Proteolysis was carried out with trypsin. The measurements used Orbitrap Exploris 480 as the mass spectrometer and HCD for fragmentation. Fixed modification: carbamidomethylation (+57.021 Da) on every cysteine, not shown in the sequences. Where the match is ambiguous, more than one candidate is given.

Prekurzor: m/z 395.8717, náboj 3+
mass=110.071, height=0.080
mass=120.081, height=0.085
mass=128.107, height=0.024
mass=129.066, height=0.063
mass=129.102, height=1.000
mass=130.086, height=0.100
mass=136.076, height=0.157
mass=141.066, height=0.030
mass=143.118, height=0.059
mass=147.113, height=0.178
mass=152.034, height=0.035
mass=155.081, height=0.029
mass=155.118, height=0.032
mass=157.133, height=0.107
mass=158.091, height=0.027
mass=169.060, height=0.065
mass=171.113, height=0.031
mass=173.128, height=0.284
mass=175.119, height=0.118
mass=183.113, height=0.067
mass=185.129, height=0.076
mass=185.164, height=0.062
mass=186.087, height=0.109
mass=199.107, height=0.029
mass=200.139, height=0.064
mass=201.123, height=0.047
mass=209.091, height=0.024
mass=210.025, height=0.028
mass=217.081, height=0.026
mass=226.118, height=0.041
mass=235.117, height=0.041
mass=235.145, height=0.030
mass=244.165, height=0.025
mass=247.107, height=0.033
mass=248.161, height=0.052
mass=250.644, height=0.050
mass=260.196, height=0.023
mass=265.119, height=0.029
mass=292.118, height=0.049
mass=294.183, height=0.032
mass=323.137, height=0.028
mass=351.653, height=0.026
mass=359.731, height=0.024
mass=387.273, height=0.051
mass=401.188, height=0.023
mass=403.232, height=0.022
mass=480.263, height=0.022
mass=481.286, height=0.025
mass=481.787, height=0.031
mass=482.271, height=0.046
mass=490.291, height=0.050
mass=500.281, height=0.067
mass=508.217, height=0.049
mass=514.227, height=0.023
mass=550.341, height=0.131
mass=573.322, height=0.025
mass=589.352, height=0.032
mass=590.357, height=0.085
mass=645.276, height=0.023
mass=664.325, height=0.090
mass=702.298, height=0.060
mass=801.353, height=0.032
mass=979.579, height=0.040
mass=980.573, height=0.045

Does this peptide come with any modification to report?
No, there is none to report.

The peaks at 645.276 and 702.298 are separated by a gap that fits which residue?
Gap: 57.022 | Match: glycine (G) | Residue mass: 57.021

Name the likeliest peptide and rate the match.
TVALVGHGSCGK (prob. 99%)

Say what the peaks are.
110.071 = H immonium | 129.102 = y1-H2O | 130.086 = y1-NH3 | 147.113 = y1 | 173.128 = a2 | 183.113 = b2-H2O | 201.123 = b2 | 244.165 = a3 | 351.653 = y7 2+ | 401.188 = y8 2+ | 508.217 = y5 | 645.276 = y6 | 702.298 = y7